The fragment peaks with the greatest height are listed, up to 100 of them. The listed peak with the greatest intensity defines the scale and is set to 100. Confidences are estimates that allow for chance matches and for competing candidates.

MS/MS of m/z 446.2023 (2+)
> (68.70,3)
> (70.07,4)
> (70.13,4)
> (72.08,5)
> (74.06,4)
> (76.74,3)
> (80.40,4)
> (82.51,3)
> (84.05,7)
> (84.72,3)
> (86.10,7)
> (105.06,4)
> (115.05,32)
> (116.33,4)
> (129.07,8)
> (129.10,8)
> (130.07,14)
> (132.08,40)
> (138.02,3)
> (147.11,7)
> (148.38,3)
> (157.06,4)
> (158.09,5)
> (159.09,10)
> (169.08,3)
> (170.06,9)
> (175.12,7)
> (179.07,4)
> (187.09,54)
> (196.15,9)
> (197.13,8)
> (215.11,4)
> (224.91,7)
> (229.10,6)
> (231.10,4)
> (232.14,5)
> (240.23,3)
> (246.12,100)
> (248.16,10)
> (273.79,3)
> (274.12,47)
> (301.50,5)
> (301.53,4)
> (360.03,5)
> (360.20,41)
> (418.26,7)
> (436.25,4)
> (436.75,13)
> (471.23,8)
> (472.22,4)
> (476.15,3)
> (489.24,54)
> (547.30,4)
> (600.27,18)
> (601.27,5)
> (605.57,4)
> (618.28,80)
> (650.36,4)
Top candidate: SWEEGAGR
Confidence in the match: 0.99
PTMs: none
Molecular formula: C37H54N12O14
Theoretical neutral mass: 890.3882 Da
Intensity explained: 54%
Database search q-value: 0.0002
Observed mass: 890.390 Da
Peak identities:
84.05: immonium E-H2O
129.07: internal GA
158.09: y1-NH3
159.09: immonium W
175.12: y1
215.11: y2-NH3
232.14: y2
246.12: a2
274.12: b2
360.20: y4
471.23: y5-H2O
472.22: y5-NH3
489.24: y5
600.27: y6-H2O
618.28: y6

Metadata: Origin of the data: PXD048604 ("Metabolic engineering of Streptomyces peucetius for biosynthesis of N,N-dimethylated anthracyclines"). The sample comes from Streptomyces peucetius subsp. caesius. Proteins were digested with trypsin. For these measurements the instrument was Q Exactive HF and fragmentation was done by HCD.